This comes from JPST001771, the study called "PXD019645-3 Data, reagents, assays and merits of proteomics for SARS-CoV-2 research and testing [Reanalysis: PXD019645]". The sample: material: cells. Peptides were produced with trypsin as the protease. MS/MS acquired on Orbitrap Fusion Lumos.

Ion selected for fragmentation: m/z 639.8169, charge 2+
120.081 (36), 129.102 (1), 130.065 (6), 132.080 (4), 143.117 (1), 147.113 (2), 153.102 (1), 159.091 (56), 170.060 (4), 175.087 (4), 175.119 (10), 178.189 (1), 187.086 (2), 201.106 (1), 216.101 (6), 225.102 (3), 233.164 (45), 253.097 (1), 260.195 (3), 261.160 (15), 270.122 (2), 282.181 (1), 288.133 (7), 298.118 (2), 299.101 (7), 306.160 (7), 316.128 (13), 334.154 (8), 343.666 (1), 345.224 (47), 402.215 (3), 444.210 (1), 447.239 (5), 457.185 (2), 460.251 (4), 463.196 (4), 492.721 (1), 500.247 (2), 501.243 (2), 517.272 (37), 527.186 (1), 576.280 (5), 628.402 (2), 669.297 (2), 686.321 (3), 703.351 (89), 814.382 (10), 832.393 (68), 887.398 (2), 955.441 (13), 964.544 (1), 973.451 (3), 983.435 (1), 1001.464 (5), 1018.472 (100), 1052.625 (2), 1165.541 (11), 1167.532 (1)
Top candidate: LFWEWGDGIR (confidence 99%)
PTMs: none; Monoisotopic mass: 1277.6193 Da; Matched intensity: 86%; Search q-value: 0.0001; Neutral mass: 1277.619 Da; Stretches of unproven order: G8-I9
Ions assigned: 120.081: F immonium, 159.091: W immonium, 175.119: y1, 233.164: a2, 261.160: b2, 288.133: WE-CO internal, 298.118: WE-H2O internal, 306.160: FW-CO internal, 316.128: WE internal, 334.154: FW internal, 343.666: y6-NH3²⁺, 345.224: y3, 447.239: b3, 460.251: y4, 463.196: FWE internal, 500.247: y5-NH3, 517.272: y5, 576.280: b4, 686.321: y6-NH3, 703.351: y6, 814.382: y7-H2O, 832.393: y7, 1018.472: y8, 1165.541: y9